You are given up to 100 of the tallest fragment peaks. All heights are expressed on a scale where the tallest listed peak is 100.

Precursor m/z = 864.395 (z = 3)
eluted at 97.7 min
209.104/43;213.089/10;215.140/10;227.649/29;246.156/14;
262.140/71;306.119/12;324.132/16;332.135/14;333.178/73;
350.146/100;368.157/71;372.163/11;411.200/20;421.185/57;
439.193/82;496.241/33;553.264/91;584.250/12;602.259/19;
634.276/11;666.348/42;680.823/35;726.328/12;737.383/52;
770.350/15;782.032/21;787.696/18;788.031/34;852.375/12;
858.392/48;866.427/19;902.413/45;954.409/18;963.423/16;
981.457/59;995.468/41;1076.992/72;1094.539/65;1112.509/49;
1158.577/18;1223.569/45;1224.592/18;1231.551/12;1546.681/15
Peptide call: ETHAYSVAWADHEIDEALGYADK [0.99]
Chemical formula: C115H163N29O40
Calculated mass: 2590.1612 Da
Bond coverage: 16 of 22
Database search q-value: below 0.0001
Protein match: Carboxynorspermidine/carboxyspermidine decarboxylase (Pden_2956, A1B696)
Location: 75-97
Protein's organism: Paracoccus denitrificans
Measured neutral mass: 2590.163 Da
Residues the ladder does not order: E1-T2, S6-V7, A8-D11, D22-K23
Interpreted peaks:
350.146,b3-H2O+
553.264,y5+
439.193,b4+
333.178,y3+
1076.992,y19++
368.157,b3+
262.140,y2+
1094.539,y10+
981.457,y9+
421.185,b4-H2O+
737.383,y7+
1112.509,y20++
858.392,prec-H2O+++
1223.569,y11+
902.413,y16++
209.104,HA internal
666.348,y6+
995.468,y18++
680.823,y12++
788.031,y21+++ iso1
496.241,y4+
411.200,a4+
866.427,y8+
602.259,b5+
954.409,b17-H2O++
787.696,y21+++
324.132,ADH internal
963.423,b17++
770.350,b7-H2O+
1231.551,b11+
584.250,b5-H2O+
213.089,b2-H2O+

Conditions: Organism: Paracoccus denitrificans PD1222. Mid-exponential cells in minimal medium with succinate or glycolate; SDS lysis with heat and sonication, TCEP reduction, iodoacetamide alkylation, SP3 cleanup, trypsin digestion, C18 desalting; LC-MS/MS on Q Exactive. The sample: strain: PD1222; material: cells; time: mid-exponential phase; extract: SDS lysate, tryptic peptides (SP3). Proteins were subjected to digestion with trypsin. MS instrument: Q Exactive.